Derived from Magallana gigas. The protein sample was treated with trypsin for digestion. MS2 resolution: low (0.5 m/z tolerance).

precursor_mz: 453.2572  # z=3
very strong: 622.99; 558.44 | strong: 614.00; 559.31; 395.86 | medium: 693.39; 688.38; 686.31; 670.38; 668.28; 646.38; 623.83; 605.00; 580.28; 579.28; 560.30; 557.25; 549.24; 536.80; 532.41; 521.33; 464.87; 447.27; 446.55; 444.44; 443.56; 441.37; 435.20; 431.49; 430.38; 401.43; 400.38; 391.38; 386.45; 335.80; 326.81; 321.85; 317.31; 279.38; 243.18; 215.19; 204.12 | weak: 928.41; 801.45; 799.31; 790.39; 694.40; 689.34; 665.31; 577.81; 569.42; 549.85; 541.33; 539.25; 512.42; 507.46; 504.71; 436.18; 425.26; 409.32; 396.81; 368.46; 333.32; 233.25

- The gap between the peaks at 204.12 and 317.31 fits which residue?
  The residue matching the gap of 113.19 is leucine or isoleucine (L/I), residue mass 113.08.

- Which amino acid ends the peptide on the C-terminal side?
  Residue: lysine (K).

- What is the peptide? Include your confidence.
  IEKADLEELLGK - 99%

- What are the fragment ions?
  y2 = 204.12; y3 = 317.31; y4 = 430.38; y5 = 559.31; y6 = 688.38; y7 = 801.45; y10++ = 558.44; y11++ = 622.99; b2 = 243.18; b5 = 557.25; b6 = 670.38; b7++ = 400.38; b8 = 928.41; b8++ = 464.87; b9++ = 521.33; b10++ = 577.81; y5-H2O = 541.33; y11-H2O++ = 614.00; b4-NH3 = 425.26; b5-H2O = 539.25; a2 = 215.19; b6++ or y6-H2O++ = 335.80; y4 M+1 = 431.49; y5 M+1 = 560.30; y6 M+1 = 689.34

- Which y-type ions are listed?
  y2, y3, y4, y5, y6, y7, y10 and y11.

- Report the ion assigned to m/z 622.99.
  Peak at m/z 622.99, assigned y11++: the last 11 residues (EKADLEELLGK), charge 2+.

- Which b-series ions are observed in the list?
  b2, b5, b6, b7, b8, b9 and b10.

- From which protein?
  AFG3-like protein 2 (CGI_10019392, K1PNC7), residues 751 to 762; it is shared, with other genes numbering 3.